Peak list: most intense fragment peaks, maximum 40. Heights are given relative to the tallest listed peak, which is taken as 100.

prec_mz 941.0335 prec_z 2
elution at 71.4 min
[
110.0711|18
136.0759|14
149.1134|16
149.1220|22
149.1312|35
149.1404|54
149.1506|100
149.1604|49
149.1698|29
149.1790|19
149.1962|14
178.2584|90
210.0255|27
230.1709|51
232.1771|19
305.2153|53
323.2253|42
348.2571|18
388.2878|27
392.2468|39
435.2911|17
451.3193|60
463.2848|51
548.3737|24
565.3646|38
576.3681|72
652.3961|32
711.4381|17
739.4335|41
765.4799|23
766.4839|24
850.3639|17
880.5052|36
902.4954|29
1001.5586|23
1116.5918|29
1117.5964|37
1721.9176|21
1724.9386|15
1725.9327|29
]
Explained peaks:
ion	m/z
immonium Y	136.0759
intact tag	305.2153
b(1)	392.2468
a(2)	435.2911
y(1)	451.3193
b(2)	463.2848
a(3)	548.3737
y(3)	565.3646
b(3)	576.3681
y(4)	652.3961
a(4)	711.4381
b(4)	739.4335
y(5)	765.4799
y(6)	880.5052
b(5)	902.4954
b(6)	1001.5586
b(7)	1116.5918
b(7) 13C	1117.5964
Leading candidate: [+304.2071]-SALYYVDLSGGK[+304.2071] (99%)
Modified residues: a TMTpro tag on the N-terminus and a TMTpro tag on K12; Elemental formula: C74[13C]14H139N15[15N]4O25; Calculated mass: 1880.0541 Da; Share of listed intensity explained: 46%; Backbone bonds with an ion: 10 of 11; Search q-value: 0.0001; Organism: Mus musculus

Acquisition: Derived from Mus musculus. Sample details: material: heart. Protein digestion was performed with trypsin. MS/MS on Orbitrap Fusion Lumos, fragmentation by HCD.